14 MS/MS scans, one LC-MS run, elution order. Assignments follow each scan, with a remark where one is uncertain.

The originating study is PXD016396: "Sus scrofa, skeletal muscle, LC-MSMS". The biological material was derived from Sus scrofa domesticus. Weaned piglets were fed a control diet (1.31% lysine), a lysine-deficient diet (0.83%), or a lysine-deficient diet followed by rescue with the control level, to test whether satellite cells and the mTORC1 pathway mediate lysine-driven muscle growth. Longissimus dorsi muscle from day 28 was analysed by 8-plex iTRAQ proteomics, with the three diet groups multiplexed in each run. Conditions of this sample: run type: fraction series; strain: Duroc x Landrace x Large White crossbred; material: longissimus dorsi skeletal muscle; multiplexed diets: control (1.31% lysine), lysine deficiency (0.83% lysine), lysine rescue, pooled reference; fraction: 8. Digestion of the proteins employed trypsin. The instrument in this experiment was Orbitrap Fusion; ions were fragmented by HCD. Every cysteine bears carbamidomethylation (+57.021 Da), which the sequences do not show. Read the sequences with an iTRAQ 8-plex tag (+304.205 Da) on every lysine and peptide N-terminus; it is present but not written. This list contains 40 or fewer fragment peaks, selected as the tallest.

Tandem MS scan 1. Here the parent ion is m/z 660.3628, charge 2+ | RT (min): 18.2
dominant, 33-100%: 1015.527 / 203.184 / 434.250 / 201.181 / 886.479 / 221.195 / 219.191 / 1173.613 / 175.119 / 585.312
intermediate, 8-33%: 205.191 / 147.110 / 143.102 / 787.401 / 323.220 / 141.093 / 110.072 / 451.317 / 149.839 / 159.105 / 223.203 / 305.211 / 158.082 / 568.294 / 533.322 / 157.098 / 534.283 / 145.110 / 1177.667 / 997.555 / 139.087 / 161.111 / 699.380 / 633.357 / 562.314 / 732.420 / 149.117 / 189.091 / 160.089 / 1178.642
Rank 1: EVTTPANQR [0.55]
Marked peaks: 434.25 b1+, 886.48 y8+, 175.12 y1+, 585.31 y5+, 787.40 y7+, 305.21 intact tag, 568.29 y5-NH3+, 533.32 b2+

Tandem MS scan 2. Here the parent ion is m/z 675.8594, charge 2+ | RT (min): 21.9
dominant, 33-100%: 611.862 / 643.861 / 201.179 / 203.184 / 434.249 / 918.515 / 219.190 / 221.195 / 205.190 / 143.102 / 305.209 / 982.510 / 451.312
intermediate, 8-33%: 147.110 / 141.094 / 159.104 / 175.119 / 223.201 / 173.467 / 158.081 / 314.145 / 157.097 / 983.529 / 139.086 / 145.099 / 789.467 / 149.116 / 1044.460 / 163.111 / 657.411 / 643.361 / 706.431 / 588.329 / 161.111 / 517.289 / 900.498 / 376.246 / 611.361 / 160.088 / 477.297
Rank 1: unassigned

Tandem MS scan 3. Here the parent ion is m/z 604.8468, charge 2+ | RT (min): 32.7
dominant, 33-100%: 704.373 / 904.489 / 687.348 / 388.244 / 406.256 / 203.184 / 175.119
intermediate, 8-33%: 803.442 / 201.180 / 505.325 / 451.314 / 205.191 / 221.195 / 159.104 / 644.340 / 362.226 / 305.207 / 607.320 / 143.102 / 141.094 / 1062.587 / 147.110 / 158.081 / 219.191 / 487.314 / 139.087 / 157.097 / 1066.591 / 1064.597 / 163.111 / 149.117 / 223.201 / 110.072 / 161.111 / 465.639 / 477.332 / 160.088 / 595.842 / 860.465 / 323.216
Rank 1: TVPPSFTR [0.65]
Marked peaks: 704.37 y6+, 687.35 y6-NH3+, 406.26 b1+, 175.12 y1+, 803.44 y7+, 505.33 b2+, 607.32 y5+, 487.31 b2-H2O+, 477.33 a2+, 595.84 prec-H2O++

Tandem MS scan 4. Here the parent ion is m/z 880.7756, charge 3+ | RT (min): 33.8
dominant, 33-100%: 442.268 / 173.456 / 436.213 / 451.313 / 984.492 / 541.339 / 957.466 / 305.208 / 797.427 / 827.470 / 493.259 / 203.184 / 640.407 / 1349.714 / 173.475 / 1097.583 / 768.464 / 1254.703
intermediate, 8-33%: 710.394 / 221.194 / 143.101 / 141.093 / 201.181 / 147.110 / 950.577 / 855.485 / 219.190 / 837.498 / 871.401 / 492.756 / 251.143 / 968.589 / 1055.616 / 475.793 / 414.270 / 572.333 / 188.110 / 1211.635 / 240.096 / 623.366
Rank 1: HENEGLINSGQSLCSSGDK [0.99]
Marked peaks: 442.27 b1+, 436.21 b5++, 451.31 y1+, 984.49 b6+, 957.47 y6+, 797.43 y5+, 1097.58 b7+, 710.39 y4+, 492.76 b6++, 414.27 a1+, 1211.64 b8+, 623.37 y3+

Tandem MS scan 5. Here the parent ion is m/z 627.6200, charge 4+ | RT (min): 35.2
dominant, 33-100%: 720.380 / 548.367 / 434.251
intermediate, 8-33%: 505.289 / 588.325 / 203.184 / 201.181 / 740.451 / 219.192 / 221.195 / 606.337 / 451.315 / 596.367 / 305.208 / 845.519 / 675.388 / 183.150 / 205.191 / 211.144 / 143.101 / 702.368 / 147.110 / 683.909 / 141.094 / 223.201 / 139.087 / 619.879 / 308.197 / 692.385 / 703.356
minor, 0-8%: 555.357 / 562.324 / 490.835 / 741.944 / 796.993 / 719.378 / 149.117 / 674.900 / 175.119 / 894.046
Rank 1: not identified

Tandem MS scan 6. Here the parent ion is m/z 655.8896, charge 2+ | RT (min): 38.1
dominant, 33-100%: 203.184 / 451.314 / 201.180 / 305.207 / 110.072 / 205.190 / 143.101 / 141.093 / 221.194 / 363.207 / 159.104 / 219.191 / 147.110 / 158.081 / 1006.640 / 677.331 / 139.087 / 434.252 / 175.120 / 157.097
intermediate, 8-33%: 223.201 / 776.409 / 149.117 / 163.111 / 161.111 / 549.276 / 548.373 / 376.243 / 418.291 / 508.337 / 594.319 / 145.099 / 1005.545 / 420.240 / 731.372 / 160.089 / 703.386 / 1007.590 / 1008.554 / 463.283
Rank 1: no confident match

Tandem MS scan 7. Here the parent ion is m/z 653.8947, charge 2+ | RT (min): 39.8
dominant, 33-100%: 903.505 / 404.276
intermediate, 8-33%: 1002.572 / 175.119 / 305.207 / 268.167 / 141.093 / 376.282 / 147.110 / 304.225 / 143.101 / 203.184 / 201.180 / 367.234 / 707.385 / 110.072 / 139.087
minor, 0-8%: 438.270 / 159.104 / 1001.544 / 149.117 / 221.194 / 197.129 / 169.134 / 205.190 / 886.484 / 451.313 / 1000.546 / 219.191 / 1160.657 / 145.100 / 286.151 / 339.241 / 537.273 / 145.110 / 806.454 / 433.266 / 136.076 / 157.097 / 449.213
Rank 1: VPVAVAYQR [0.95]
Marked peaks: 903.51 y8+, 175.12 y1+, 268.17 internal-PVA, 376.28 a1+, 367.23 internal-PVAV, 707.39 y6+, 438.27 internal-PVAVA, 197.13 internal-PV, 169.13 internal-PV-CO, 886.48 y8-NH3+, 286.15 y2-NH3+, 806.45 y7+, 136.08 Imm-Y, 449.21 y3-NH3+

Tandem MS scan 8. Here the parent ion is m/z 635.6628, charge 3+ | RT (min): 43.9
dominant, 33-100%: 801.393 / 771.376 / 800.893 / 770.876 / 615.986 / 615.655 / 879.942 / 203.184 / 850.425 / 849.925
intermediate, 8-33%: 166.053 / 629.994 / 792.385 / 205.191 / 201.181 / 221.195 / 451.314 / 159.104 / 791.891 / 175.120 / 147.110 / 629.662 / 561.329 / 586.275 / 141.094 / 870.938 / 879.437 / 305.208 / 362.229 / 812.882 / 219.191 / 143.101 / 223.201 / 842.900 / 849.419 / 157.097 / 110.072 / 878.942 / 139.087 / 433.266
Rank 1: no confident match

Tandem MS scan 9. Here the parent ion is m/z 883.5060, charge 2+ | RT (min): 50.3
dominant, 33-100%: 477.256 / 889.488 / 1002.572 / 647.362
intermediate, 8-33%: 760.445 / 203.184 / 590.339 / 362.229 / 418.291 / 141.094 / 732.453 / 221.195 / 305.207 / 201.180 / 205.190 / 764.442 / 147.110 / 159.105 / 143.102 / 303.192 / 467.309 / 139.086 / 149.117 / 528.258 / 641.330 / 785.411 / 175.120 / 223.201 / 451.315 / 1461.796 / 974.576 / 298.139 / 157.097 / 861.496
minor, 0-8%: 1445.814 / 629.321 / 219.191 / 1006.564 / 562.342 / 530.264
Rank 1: DLLNELESPK [0.35]
Marked peaks: 889.49 b5+, 1002.57 b6+, 760.45 b4+, 732.45 a4+, 764.44 y4+, 451.32 y1+, 974.58 a6+, 861.50 a5+, 1006.56 y6+

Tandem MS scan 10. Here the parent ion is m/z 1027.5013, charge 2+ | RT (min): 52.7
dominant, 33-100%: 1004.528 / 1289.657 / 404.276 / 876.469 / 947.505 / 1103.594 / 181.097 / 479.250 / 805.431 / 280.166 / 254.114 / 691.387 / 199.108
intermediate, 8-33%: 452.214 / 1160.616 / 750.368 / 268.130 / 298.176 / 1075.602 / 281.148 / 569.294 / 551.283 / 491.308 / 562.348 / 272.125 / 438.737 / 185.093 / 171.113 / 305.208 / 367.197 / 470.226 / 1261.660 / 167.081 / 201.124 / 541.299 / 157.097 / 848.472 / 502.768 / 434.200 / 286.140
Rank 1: unassigned

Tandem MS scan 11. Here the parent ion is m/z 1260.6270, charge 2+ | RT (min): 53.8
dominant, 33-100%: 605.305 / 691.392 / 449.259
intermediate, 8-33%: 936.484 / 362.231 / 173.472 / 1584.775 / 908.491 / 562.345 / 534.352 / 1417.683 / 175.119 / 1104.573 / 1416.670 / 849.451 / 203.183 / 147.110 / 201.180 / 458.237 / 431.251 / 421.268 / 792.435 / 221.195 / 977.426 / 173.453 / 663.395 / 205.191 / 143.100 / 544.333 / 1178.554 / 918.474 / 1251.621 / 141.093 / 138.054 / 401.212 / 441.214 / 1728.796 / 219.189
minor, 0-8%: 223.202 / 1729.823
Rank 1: GSLETGSPAPAASIQEDFGPER [0.99]
Marked peaks: 605.31 y5+, 691.39 b4+, 449.26 b2+, 936.48 b7+, 362.23 b1+, 1584.78 y15+, 908.49 a7+, 562.35 b3+, 534.35 a3+, 1417.68 y13+ isotope, 175.12 y1+, 1104.57 b9+, 1416.67 y13+, 849.45 b6+, 458.24 y4+, 431.25 b2-H2O+, 421.27 a2+, 792.44 b5+, 977.43 y8+, 663.40 a4+, 544.33 b3-H2O+, 918.47 b7-H2O+, 1251.62 prec-H2O++, 401.21 y3+, 441.21 y4-NH3+, 1728.80 y17+

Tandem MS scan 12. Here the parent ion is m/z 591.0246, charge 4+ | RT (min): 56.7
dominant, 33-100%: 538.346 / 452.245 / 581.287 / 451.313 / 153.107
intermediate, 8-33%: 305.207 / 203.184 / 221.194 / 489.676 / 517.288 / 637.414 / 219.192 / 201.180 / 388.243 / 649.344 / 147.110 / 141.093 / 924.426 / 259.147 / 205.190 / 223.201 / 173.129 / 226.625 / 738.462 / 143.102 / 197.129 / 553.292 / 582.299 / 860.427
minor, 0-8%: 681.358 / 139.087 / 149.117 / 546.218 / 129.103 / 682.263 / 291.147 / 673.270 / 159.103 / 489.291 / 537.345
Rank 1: none found

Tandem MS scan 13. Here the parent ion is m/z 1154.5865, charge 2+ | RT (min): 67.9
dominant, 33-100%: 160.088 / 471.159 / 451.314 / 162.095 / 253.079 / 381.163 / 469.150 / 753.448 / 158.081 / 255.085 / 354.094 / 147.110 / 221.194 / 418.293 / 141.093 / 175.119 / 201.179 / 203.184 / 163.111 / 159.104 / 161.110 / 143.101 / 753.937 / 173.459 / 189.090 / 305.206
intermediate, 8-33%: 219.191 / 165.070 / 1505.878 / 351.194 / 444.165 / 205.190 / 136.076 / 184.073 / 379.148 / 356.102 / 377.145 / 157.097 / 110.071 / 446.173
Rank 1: not identified

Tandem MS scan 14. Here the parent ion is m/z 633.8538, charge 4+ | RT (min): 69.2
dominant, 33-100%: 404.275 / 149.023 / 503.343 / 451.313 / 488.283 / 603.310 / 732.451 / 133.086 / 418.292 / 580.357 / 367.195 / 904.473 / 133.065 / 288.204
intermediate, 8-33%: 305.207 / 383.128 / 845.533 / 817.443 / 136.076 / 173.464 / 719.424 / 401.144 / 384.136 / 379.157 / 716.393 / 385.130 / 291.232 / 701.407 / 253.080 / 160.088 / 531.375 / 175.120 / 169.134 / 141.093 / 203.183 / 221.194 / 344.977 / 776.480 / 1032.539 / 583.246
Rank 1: no confident match
Some peaks fit a peptide that may have been co-isolated: VVESM[+15.9949]QSTLDAEIR/3 at m/z 633.33, with 175.12 y1+, 288.20 y2+, 488.28 y4+, 603.31 y5+, 716.39 y6+, 719.42 b4+, 817.44 y7+, 904.47 y8+, 1032.54 y9+